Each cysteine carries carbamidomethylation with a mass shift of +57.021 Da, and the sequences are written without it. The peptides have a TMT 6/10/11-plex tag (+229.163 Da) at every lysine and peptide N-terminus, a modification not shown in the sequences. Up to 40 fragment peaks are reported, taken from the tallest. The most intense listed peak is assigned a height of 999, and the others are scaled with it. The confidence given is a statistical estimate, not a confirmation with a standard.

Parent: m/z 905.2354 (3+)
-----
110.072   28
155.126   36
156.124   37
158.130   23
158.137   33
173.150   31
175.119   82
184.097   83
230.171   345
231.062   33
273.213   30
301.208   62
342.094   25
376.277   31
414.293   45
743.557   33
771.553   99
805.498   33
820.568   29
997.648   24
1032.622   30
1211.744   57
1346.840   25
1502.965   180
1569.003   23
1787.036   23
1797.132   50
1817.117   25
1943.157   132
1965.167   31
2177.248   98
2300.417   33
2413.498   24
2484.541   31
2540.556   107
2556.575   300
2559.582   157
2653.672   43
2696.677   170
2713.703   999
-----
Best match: ALKPEVDKLNIMAAKR (confidence 99%)
PTMs: only the fixed ones | Calculated mass: 2712.6860 Da | Precursor error: -0.6 ppm | Backbone bonds with an ion: 9 of 15 | Protein: Catenin alpha-1 (CTNNA1, P35221) | Organism: Homo sapiens | Observed mass: 2712.684 Da | Order not fixed by the main ion series: P4-E5, V6-D7, N10-I11, M12-K15
Assignments: 175.119 (y1); 230.171 (intact tag); 273.213 (a1); 301.208 (b1); 414.293 (b2); 743.557 (a3); 771.553 (b3); 805.498 (y5); 997.648 (b5); 1032.622 (y7); 1211.744 (b7); 1502.965 (y9); 1569.003 (b8); 1943.157 (y13); 2300.417 (y14); 2413.498 (y15); 2713.703 (p)

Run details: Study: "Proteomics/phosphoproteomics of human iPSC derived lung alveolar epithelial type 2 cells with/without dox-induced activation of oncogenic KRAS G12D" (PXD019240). In terms of species, the sample is from Homo sapiens. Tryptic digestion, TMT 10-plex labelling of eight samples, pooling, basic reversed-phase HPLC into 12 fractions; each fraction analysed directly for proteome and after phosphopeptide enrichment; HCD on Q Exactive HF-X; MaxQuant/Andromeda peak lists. The digesting enzyme was trypsin. Which instrument? Q Exactive HF-X. These are deconvoluted peaks, so an ion of higher charge, the precursor included, can appear at its 1+ m/z.